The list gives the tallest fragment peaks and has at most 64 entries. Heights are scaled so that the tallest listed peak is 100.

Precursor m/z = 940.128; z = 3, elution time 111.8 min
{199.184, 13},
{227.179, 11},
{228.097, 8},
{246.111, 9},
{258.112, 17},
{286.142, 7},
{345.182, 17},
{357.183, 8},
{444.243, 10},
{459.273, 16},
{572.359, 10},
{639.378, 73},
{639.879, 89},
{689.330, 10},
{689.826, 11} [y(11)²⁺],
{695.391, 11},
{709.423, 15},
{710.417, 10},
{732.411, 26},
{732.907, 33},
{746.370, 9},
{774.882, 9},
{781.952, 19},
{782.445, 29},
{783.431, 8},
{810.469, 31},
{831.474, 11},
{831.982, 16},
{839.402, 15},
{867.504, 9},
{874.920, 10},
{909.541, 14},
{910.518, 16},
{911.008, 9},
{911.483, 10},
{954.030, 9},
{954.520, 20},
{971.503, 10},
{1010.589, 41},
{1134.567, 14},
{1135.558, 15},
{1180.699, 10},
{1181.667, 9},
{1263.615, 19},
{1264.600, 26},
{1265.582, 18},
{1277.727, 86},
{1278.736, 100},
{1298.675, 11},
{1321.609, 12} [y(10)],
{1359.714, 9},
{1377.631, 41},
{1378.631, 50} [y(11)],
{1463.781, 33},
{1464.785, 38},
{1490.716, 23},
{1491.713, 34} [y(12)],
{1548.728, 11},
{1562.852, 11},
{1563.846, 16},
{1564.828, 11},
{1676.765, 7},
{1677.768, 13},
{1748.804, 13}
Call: DEIAEVANEIENLGSTEERK[Carbamyl]NMQR
Conf.: 0.30
Neutral mass: 2817.362 Da

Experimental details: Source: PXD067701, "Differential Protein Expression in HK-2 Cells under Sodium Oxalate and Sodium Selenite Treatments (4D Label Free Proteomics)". The material is from Homo sapiens. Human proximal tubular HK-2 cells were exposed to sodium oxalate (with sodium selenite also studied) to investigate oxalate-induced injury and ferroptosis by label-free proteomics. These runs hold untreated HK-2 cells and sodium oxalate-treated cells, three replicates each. The digesting enzyme was trypsin. Acquired on Q Exactive with HCD.